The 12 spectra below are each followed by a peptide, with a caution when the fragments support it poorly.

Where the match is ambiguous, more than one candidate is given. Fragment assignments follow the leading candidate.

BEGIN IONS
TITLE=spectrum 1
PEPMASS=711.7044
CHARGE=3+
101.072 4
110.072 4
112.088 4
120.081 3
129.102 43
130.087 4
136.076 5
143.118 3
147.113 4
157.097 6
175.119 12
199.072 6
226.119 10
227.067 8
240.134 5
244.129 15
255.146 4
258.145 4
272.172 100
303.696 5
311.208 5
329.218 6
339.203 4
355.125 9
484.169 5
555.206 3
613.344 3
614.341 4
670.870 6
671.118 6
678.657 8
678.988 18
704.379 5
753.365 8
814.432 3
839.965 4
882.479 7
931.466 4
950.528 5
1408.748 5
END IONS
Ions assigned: none
Proposed peptide: no confident match

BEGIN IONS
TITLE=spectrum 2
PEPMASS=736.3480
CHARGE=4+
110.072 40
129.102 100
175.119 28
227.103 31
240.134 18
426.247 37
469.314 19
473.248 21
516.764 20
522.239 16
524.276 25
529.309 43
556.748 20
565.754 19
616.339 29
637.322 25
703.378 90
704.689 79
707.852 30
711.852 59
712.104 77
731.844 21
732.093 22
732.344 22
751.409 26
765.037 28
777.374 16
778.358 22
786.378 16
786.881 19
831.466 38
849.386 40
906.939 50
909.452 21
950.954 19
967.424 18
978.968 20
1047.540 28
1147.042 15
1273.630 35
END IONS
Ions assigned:
175.119,y1+ +R
529.309,y5+
616.339,y6+ +S
703.378,y7+ +S
831.466,y8+ +K
1047.540,y10+ +SE
524.276,y10++
1273.630,y12+ +PE
637.322,y12++
906.939,y17++
978.968,y19++ +GS
849.386,b7+
522.239,b9++ +HG
565.754,b10++ +S
778.358,b14++
426.247,b4-H3PO4+
751.409,b7-H3PO4+
473.248,b9-H3PO4++
516.764,b10-H3PO4++
556.748,b10-H2O++
786.378,b15-H3PO4++
711.852,p-H3PO4++++
731.844,p-H2O++++
732.093,p-NH3++++
227.103,internal-PE
110.072,immonium H
712.104,p-H3PO4++++ isotope
732.344,p-NH3++++ isotope
786.881,b15-H3PO4++ isotope
Proposed peptide: RSS[Phospho]LPLDHGSPAQENPESEKSSPAVSR, probability 55%; or RS[Phospho]SLPLDHGSPAQENPESEKSSPAVSR, probability 40%
From protein: DENN domain-containing protein 4C (DENND4C, Q5VZ89); Location: 1276-1302

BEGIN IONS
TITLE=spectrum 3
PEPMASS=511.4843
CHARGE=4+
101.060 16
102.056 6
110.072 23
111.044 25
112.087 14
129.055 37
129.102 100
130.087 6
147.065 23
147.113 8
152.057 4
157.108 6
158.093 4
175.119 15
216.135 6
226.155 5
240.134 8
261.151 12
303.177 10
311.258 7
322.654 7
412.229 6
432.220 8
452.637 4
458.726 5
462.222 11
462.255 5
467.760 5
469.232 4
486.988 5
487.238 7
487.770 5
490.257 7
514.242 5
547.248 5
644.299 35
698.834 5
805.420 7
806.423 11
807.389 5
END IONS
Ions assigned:
175.119,y1+ +R
303.177,y2+ +Q
432.220,y3+ +E
547.248,y4+ +D
644.299,y5+ +P
322.654,y5++
698.834,y12++
157.108,y1-H2O+
158.093,y1-NH3+
412.229,b4-H3PO4+
807.389,b8-H3PO4+
486.988,p-H3PO4++++
102.056,immonium E
110.072,immonium H
112.087,immonium R-NH3
487.238,p-H3PO4++++ isotope
Proposed peptide: RSVS[Phospho]HGSNHTQKPDEQR, probability 45%; or RS[Phospho]VSHGSNHTQKPDEQR, probability 40%; or RSVSHGS[Phospho]NHTQKPDEQR, probability 5%
From protein: Protein PRRC2C (PRRC2C, Q9Y520); Location: 923-939

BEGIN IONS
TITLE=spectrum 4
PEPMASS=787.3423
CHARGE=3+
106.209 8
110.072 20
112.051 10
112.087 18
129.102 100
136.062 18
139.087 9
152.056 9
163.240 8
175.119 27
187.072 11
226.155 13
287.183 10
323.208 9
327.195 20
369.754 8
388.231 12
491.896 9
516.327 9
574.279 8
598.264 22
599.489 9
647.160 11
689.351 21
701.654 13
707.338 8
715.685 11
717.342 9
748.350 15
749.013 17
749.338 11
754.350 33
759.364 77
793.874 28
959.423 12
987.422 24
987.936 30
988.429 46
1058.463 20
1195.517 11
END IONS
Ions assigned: none
Proposed peptide: none found

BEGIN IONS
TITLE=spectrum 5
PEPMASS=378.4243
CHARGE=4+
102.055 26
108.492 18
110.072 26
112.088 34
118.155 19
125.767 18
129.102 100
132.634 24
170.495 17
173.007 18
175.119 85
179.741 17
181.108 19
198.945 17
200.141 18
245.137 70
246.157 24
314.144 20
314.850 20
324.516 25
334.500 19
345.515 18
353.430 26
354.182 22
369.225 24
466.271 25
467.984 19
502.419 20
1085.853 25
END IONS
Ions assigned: none
Proposed peptide: no confident match

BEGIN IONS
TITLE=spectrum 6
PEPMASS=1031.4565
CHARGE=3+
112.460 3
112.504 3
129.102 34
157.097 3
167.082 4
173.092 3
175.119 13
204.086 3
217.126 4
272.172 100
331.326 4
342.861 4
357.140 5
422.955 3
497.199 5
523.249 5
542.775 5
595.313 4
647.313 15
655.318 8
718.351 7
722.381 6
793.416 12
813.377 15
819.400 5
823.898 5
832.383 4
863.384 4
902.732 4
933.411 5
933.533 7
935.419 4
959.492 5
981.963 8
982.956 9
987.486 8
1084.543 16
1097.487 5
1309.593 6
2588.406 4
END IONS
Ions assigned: none
Proposed peptide: unidentified

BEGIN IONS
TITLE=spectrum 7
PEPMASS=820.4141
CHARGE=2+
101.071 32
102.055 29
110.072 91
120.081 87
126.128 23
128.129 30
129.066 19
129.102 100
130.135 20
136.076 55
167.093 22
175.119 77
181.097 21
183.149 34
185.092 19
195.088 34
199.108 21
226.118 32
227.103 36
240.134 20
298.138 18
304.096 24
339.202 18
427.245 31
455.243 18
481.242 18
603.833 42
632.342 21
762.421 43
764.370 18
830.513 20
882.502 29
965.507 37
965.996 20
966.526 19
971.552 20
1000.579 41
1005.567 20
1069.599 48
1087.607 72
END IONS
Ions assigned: none
Proposed peptide: unassigned

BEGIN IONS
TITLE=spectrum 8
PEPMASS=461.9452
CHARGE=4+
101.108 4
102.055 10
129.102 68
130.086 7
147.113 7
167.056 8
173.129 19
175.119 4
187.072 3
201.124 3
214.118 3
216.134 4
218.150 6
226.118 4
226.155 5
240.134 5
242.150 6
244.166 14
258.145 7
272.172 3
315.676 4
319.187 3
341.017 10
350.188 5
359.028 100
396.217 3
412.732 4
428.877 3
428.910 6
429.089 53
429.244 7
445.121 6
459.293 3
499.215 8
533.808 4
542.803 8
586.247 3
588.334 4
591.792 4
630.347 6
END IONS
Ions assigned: none
Proposed peptide: none found

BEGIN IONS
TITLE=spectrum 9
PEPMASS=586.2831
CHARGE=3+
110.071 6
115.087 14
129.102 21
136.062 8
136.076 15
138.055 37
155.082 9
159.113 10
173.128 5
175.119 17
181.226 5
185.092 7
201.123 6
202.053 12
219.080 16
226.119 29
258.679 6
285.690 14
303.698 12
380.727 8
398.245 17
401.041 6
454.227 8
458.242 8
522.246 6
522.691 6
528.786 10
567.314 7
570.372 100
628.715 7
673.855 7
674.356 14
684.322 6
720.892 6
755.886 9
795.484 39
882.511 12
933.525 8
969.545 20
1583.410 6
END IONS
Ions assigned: none
Proposed peptide: no confident match

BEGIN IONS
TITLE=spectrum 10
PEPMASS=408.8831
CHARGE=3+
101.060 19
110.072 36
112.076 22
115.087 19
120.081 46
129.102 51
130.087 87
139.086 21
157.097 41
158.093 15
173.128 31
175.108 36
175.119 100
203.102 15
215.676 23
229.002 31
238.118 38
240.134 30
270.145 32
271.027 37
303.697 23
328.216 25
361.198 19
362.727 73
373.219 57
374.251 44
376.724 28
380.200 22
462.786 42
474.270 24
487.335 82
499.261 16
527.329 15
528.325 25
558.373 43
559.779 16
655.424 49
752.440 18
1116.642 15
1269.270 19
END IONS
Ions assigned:
374.251,y3+ +ARK
487.335,y4+ +L
558.373,y5+ +A
655.424,y6+ +P
328.216,y6++
203.102,b2+ +TT
129.102,y1-H2O+
130.087,y1-NH3+
362.727,y7-H3PO4++
462.786,y9-H3PO4++
175.108,a2+
Proposed peptide: TTSIS[Phospho]PALARK, probability 95%
From protein: TRAF2 and NCK-interacting protein kinase (TNIK, Q9UKE5); Location: 676-686; Residues whose order the peaks leave open: S3-S5, A9-K11

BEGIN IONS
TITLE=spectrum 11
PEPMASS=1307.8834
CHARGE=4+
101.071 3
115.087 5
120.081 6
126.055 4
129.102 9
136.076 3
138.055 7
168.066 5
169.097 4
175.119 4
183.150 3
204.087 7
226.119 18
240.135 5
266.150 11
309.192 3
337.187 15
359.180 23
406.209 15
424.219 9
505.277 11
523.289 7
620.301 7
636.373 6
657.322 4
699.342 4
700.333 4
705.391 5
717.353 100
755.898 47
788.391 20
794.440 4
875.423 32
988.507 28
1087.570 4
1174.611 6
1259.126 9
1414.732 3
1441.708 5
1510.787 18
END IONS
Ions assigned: none
Proposed peptide: no peptide assigned

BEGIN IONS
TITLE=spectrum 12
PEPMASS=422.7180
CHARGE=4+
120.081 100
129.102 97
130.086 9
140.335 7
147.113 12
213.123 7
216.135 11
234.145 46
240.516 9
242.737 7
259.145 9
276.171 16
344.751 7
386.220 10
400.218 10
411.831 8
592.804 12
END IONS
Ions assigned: none
Proposed peptide: unidentified

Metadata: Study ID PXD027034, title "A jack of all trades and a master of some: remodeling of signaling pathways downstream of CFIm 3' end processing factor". Taxon: Homo sapiens. Instrument: Q Exactive HF.